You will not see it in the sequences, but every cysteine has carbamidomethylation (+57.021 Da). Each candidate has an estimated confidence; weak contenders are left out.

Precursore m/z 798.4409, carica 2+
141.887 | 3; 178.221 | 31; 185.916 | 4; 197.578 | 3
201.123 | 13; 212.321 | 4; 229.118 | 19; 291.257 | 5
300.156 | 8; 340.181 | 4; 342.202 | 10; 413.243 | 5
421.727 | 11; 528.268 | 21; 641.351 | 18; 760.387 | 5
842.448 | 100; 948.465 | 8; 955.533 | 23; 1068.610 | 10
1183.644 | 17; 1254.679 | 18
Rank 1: DILADLIPK[GG]EQAR
Assignment confidence: 99%
Mods: a diglycine remnant of ubiquitin on K9; Formula: C69H118N20O23; Calculated monoisotopic mass: 1594.8679 Da; Explained intensity: 80%; Cleavages seen: 6 of 12; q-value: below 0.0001; Observed mass: 1594.867 Da
Peak identities:
201.123	a2
229.118	b2
300.156	internal LAD
342.202	b3
413.243	b4
421.727	y6^2
528.268	b5
641.351	b6
842.448	y6
955.533	y7
1068.610	y8
1183.644	y9
1254.679	y10

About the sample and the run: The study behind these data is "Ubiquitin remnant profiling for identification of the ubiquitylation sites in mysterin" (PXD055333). Sample species: Homo sapiens. The sample: strain: HEK293T; material: cells; genotype: mysterin RING finger mutant (H4014N) overexpression; extract: K-ε-GG ubiquitin remnant peptide enrichment. For digestion, trypsin was used. Fragmentation by HCD; spectra measured on Orbitrap Fusion Lumos.